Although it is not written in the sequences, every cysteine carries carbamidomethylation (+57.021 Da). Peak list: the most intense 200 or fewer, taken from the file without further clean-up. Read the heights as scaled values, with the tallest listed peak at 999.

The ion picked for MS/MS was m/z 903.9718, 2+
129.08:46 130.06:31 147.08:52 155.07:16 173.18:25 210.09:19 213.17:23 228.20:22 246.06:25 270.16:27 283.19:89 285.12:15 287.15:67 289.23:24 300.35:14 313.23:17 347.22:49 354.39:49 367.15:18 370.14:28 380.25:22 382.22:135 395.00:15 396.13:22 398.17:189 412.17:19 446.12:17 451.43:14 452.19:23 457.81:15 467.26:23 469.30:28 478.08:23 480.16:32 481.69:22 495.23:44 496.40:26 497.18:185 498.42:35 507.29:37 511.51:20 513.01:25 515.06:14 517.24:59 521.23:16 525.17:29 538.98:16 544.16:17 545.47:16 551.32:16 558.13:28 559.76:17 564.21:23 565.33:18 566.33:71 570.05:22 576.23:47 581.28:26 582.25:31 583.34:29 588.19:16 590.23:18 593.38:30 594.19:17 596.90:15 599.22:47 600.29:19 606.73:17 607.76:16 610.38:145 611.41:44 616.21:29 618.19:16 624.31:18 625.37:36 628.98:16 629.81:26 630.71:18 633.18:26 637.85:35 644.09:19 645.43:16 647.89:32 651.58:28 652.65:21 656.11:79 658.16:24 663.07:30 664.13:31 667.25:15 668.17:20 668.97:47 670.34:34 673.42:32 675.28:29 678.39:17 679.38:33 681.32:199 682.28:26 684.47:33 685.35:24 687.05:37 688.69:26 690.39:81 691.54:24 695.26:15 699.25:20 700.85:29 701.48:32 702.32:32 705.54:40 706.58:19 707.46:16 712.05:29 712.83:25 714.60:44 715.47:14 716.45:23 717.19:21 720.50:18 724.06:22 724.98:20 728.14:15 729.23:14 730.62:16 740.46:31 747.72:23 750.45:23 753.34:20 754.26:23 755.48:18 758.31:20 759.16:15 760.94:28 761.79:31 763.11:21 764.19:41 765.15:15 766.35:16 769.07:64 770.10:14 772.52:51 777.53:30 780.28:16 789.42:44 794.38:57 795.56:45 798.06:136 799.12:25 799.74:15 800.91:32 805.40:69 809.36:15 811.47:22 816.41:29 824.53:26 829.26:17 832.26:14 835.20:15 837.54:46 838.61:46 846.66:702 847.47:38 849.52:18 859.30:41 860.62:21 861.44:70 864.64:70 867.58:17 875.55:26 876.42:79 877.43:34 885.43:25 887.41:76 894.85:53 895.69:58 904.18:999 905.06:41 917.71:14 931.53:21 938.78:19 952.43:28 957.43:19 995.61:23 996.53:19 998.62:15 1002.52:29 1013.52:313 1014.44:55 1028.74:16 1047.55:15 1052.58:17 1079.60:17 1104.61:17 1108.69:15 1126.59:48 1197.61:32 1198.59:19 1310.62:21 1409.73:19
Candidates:
  DPGQVLAIHADNTQTVK, almost certain, 99%
PTMs: none
Calculated mass: 1805.9272 Da
Mass error: +1.0 ppm
Intensity explained: 34%
Protein: Efflux RND transporter periplasmic adaptor subunit (N4G62_18110, A0ABU5LW58)
Observed mass: 1805.929 Da
Residues whose order the peaks leave open: T13-Q14, T15-V16
Peak annotations: 846.66 y16^2, 1013.52 y9, 681.32 b7, 398.17 b4, 497.18 b5, 610.38 b6, 798.06 y15^2, 690.39 y6, 656.11 y12^2, 876.42 y8, 805.40 y7, 794.38 b8, 1014.44 y9 13C, 147.08 y1, 347.22 y3, 1126.59 y10, 576.23 y5, 611.41 b6 13C, 877.43 y8 13C, 480.16 b5-NH3, 1197.61 y11, 593.38 b6-NH3, 1002.52 b10, 370.14 a4, 270.16 b3, 682.28 b7 13C, 691.54 y6 13C, 213.17 b2, 228.20 y2-H2O, 931.53 b9, 1409.73 y13, 1198.59 y11 13C

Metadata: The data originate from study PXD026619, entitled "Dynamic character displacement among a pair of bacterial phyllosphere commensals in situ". The study covers Rhizobium sp. Leaf68 and Sphingomonas sp. Leaf257. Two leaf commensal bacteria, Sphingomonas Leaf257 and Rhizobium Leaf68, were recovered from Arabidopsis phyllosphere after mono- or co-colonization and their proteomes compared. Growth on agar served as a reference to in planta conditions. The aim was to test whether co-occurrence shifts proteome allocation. The protein sample was treated with trypsin for digestion. The instrument was Orbitrap Fusion, and the fragmentation method was HCD. Fragment m/z values are accurate only to about 0.5.